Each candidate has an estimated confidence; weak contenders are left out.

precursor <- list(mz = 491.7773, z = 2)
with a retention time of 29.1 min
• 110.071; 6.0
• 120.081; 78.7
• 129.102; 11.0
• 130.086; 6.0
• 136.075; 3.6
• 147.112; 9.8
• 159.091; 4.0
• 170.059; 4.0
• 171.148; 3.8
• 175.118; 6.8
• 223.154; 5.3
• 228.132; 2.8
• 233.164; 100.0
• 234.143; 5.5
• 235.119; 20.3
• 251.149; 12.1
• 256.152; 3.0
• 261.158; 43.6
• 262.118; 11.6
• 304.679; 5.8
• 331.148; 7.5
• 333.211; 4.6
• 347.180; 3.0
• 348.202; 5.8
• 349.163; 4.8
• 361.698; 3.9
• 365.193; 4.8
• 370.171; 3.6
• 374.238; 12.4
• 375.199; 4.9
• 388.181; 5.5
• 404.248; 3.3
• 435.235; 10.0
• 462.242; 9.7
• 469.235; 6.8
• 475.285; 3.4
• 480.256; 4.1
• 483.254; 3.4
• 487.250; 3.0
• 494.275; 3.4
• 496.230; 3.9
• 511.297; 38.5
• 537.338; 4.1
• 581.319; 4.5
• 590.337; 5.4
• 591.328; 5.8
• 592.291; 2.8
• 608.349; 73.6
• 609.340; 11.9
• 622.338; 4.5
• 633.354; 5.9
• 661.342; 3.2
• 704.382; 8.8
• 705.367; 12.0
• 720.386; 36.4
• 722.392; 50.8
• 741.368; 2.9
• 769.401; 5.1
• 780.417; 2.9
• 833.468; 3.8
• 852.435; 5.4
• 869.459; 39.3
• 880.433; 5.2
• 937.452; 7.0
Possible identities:
#1 IFNPHLNK (prob. 0.99)
PTMs: none
Elemental formula: C46H71N13O11
Intensity explained: 78%
Cleavages seen: 7 of 7
Protein's organism: Homo sapiens
Measured neutral mass: 981.540 Da
Order not shown by the fragments: none
Identified fragments:
| m/z | ion |
|---|---|
| 110.071 | immonium H |
| 120.081 | immonium F |
| 129.102 | y1-H2O |
| 130.086 | y1-NH3 |
| 147.112 | y1 |
| 223.154 | internal HL-CO |
| 228.132 | internal LN |
| 233.164 | a2 |
| 235.119 | internal PH |
| 251.149 | internal HL |
| 256.152 | y4 2+ |
| 261.158 | b2 |
| 262.118 | internal FN |
| 304.679 | y5 2+ |
| 348.202 | internal PHL |
| 349.163 | internal NPH |
| 361.698 | b6 2+ |
| 365.193 | internal HLN |
| 374.238 | y3 |
| 375.199 | b3 |
| 435.235 | y7 2+ |
| 462.242 | internal NPHL |
| 494.275 | y4-NH3 |
| 496.230 | internal FNPH |
| 511.297 | y4 |
| 591.328 | y5-NH3 |
| 592.291 | b5-NH3 |
| 608.349 | y5 |
| 704.382 | b6-H2O |
| 705.367 | b6-NH3 |
| 722.392 | b6 |
| 852.435 | y7-NH3 |
| 869.459 | y7 |

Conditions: The sample was prepared from Homo sapiens. Cleavage enzyme: trypsin. Spectra were acquired by HCD fragmentation.